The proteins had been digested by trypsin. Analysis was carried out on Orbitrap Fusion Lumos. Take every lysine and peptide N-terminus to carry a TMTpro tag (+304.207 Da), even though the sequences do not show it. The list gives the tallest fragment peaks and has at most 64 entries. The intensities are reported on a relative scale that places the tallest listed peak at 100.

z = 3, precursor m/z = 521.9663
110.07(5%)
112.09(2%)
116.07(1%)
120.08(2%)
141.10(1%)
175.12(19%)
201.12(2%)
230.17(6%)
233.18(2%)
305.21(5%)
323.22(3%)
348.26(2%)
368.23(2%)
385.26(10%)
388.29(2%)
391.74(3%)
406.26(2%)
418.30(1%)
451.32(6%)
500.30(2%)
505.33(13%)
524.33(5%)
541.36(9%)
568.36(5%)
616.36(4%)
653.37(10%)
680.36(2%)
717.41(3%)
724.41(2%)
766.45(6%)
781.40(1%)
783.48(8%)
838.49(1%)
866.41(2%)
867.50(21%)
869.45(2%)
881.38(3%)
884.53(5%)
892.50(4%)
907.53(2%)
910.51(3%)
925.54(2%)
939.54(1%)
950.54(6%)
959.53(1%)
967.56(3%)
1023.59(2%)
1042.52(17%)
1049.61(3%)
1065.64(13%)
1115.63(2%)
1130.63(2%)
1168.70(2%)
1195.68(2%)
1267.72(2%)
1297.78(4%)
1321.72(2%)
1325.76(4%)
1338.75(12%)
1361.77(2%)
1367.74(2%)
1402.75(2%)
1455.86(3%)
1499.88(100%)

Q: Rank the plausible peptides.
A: EVM(ox)TLERPLR, confident, 99%

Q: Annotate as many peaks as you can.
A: {"112.09": "imm R-NH3", "175.12": "y1", "305.21": "whole tag", "368.23": "y3-NH3", "385.26": "y3", "406.26": "a1", "505.33": "a2", "524.33": "y4-NH3", "541.36": "y4", "616.36": "b3-CH4SO", "653.37": "y5-NH3", "680.36": "b3", "717.41": "b4-CH4SO", "766.45": "y6-NH3", "781.40": "b4", "783.48": "y6", "867.50": "y7-NH3", "884.53": "y7", "959.53": "b6-CH4SO", "967.56": "y8-CH4SO", "1115.63": "b7-CH4SO", "1130.63": "y9"}